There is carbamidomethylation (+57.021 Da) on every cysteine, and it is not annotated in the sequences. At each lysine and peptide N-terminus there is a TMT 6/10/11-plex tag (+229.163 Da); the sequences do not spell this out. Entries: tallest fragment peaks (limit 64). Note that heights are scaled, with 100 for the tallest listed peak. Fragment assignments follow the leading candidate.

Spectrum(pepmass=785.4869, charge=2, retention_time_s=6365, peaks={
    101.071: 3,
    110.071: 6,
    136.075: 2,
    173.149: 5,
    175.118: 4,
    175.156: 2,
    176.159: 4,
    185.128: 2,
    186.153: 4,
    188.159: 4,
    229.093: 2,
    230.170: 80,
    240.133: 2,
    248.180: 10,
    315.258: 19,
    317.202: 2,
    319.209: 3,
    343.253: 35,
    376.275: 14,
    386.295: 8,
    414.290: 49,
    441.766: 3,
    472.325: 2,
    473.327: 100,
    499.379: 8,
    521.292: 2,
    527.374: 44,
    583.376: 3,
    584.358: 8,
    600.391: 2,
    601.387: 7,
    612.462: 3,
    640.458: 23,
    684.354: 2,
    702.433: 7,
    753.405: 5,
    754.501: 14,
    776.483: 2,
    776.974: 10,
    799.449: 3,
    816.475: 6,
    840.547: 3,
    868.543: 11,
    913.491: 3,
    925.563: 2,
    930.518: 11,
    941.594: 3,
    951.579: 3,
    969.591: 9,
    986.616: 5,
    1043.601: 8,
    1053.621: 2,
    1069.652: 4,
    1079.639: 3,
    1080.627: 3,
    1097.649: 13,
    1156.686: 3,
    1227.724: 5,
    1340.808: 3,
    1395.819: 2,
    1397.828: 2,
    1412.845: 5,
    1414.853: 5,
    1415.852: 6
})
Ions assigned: 376.275 (y1 +K), 473.327 (y2 +P), 601.387 (y3 +Q), 702.433 (y4 +T), 816.475 (y5 +N), 930.518 (y6 +N), 1043.601 (y7 +L), 1156.686 (y8 +L), 1227.724 (y9 +A), 343.253 (b1 +L), 414.290 (b2 +A), 527.374 (b3 +L), 640.458 (b4 +L), 754.501 (b5 +N), 868.543 (b6 +N), 969.591 (b7 +T), 1097.649 (b8 +Q), 583.376 (y3-H2O), 584.358 (y3-NH3), 799.449 (y5-NH3), 913.491 (y6-NH3), 951.579 (b7-H2O), 1079.639 (b8-H2O), 1080.627 (b8-NH3), 315.258 (a1), 386.295 (a2), 499.379 (a3), 612.462 (a4), 840.547 (a6), 941.594 (a7), 1069.652 (a8), 776.483 (p-H2O++), 776.974 (p-NH3++), 185.128 (internal AL), 229.093 (internal NN), 101.071 (imm Q), 230.170 (tag ion)
ID: LALLNNTQPK (almost certain, 99%)
Formula: C65[13C]8H126N16[15N]2O19; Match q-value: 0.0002; Protein: Superkiller complex protein 3 (Skic3, F8VPK0); Neutral mass: 1568.959 Da; Residues whose order the peaks leave open: none

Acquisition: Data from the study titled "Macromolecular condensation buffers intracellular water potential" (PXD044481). This sample is of Mus musculus origin. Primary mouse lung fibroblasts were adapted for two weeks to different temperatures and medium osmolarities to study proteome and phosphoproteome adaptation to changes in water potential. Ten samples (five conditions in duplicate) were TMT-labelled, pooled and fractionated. Experimental condition: material: primary lung fibroblasts; tmt channels: control, hypoosmotic, hyperosmotic, low temperature, high temperature (duplicates) mixed in one run. The peptides result from digestion with trypsin. Instrument = Q Exactive; fragmentation = HCD.